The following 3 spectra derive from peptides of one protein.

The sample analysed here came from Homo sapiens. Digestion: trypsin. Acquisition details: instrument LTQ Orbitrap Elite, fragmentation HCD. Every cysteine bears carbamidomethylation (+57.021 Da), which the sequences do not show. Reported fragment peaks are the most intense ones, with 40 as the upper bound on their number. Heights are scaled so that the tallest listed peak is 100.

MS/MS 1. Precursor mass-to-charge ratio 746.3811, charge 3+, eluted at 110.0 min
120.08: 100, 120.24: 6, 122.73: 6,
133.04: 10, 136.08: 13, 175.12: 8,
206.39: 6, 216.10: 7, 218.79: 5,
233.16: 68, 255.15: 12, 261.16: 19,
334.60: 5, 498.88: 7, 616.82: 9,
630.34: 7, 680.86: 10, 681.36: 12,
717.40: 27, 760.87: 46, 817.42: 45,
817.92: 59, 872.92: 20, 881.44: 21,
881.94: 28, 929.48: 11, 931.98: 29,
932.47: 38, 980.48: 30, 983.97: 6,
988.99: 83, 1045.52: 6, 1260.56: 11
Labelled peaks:
mz,ion
120.08,F immonium
988.99,y17^2+
233.16,a2
817.92,y14^2+ iso1
760.87,b12^2+
817.42,y14^2+
932.47,y16^2+ iso1
980.48,y17-NH3^2+
931.98,y16^2+
881.94,y15^2+ iso1
717.40,b6
881.44,y15^2+
872.92,y15-NH3^2+
261.16,b2
255.15,y2-NH3
681.36,y12^2+ iso1
929.48,y9
680.86,y12^2+
133.04,C(cam) immonium
616.82,y11^2+
175.12,y1
216.10,int(NT)
1045.52,y18^2+
Rank 1: FLNTQLCQFRPDAFGGLPR (prob. 99%)

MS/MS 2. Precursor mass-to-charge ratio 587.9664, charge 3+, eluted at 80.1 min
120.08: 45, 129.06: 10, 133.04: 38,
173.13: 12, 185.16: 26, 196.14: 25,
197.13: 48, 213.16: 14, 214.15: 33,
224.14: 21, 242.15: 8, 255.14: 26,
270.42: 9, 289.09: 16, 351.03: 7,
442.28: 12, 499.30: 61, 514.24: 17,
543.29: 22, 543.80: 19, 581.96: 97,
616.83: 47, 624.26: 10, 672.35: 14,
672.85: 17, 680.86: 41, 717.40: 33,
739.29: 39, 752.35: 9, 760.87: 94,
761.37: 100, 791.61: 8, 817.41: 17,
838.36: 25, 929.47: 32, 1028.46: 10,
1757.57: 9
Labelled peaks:
mz,ion
761.37,y13^2+ iso1
581.96,parent-H2O^3+
760.87,y13^2+
499.30,y5
616.83,y11^2+
120.08,F immonium
680.86,y12^2+
133.04,C(cam) immonium
214.15,a2
717.40,y7
929.47,y9
255.14,y2-NH3
543.29,y10^2+
224.14,b2-H2O
672.85,y12-NH3^2+ iso1
817.41,y14^2+
514.24,b8-H2O^2+
289.09,int(CQ)
672.35,y12-NH3^2+
442.28,y4
1028.46,b8-NH3
752.35,y13-NH3^2+
242.15,b2
Rank 1: QLCQFRPDAFGGLPR (prob. 99%)

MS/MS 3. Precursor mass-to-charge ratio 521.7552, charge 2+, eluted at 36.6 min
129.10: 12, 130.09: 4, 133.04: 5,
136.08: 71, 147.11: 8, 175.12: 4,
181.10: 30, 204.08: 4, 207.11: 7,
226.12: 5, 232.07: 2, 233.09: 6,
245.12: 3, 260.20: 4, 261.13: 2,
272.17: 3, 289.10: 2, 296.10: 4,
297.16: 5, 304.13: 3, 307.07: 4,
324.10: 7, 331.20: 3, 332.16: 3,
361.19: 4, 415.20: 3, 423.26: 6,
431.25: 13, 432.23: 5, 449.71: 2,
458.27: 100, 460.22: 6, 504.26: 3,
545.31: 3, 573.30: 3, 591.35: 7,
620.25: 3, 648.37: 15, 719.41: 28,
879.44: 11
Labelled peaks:
mz,ion
136.08,Y immonium
719.41,y7
648.37,y6
129.10,y1-H2O
879.44,y8
147.11,y1
591.35,y5
324.10,b2
423.26,y3
133.04,C(cam) immonium
226.12,int(AGP)
297.16,int(AGPA)
296.10,a2
130.09,y1-NH3
260.20,y2
204.08,int(CA-CO)
332.16,int(PAY)
620.25,b6
232.07,int(CA)
289.10,int(CAG)
Rank 1: YCAGPAYLK (prob. 99%)

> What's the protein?
Carboxypeptidase N subunit 2 (CPN2, P22792).

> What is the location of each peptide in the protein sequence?
FLNTQLCQFRPDAFGGLPR (80-98), QLCQFRPDAFGGLPR (84-98), YCAGPAYLK (423-431).

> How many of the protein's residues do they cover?
28 of 545 residues, which is 5%.